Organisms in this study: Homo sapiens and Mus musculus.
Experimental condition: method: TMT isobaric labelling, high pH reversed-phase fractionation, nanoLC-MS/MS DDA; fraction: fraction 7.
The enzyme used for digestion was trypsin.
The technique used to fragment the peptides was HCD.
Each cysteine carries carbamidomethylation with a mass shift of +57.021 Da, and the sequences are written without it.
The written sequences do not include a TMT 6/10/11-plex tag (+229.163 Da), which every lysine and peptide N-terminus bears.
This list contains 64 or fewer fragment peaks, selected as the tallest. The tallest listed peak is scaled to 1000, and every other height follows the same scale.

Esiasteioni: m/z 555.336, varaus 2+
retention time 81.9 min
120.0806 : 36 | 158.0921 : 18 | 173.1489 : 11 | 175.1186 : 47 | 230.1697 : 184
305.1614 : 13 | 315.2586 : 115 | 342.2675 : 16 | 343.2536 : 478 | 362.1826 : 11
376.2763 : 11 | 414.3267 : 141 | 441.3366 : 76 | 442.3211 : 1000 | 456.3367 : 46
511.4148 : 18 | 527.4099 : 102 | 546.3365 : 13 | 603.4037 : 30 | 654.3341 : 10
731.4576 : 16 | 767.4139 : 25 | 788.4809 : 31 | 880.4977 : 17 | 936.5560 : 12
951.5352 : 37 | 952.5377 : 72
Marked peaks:
m/z 120.0806: immonium F
m/z 158.0921: y1-17
m/z 175.1186: y1
m/z 230.1697: tag ion
m/z 305.1614: y2-17
m/z 315.2586: a1
m/z 343.2536: b1
m/z 362.1826: y3-17
m/z 456.3367: b2
m/z 546.3365: precursor-18^2+
m/z 603.4037: b3
m/z 654.3341: y5
m/z 731.4576: b4
m/z 767.4139: y6
m/z 788.4809: b5
Ranking:
  LLFQGFR (99%)
Elemental formula: C51[13C]4H85N12[15N]O11
Order not fixed by the main ion series: none